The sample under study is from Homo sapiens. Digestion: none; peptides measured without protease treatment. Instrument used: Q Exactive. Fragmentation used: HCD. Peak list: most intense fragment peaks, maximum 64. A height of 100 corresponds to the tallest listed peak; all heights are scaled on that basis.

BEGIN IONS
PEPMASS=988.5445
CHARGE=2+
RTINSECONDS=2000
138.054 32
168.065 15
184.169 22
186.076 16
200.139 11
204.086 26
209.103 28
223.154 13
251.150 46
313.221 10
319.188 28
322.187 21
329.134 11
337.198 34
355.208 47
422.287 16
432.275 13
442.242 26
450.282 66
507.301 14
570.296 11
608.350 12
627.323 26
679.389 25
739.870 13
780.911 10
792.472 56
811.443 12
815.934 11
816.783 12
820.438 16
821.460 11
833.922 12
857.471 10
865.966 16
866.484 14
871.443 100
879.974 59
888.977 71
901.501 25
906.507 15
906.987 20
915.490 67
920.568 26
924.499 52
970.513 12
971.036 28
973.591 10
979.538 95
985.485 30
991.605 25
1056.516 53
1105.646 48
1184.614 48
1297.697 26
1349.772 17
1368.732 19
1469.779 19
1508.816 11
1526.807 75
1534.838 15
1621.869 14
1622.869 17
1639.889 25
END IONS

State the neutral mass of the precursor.
(m/z − 1.00728) × 2 = 1975.074 Da.

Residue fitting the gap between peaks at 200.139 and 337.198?
The spacing of 137.059 matches histidine (H), whose residue mass is 137.059.

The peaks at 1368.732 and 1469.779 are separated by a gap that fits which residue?
They sit 101.047 apart, and that matches threonine (T) (residue mass 101.048).

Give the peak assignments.
ion	m/z
y3	355.21
y4	442.24
y6	570.30
y7	627.32
y9	871.44
y10	985.49
y11	1056.52
y12	1184.61
y13	1297.70
y14	1368.73
y15	1469.78
y16	1526.81
y17	1639.89
y17++	820.44
y18++	888.98
y19++	924.50
b2	200.14
b3	337.20
b4	450.28
b5	507.30
b6	608.35
b7	679.39
b8	792.47
b9	920.57
b10	991.61
b11	1105.65
b13	1349.77
b16	1534.84
b17	1621.87
b17++	811.44
b18++	879.97
b19++	915.49
y17-NH3	1622.87
b3-H2O	319.19
b4-H2O	432.28
b10-H2O	973.59
b19-NH3++	906.99
a4	422.29
prec-H2O++	979.54
AH internal	209.10
HL-CO internal	223.15
HL internal	251.15
ALK internal	313.22
AHL internal	322.19

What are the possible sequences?
1) KAHLGTALKANPFGGASHAK (prob. 0.99)

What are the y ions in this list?
y3, y4, y6, y7, y9, y10, y11, y12, y13, y14, y15, y16, y17, y18 and y19.

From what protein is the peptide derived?
Small ribosomal subunit protein uS12 (RPS23, P62266), residues 29 to 48.

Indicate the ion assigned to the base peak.
The identity of the m/z 871.443 peak is y9: the last 9 residues (PFGGASHAK), charge 1+.

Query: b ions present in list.
b2, b3, b4, b5, b6, b7, b8, b9, b10, b11, b13, b16, b17, b18 and b19.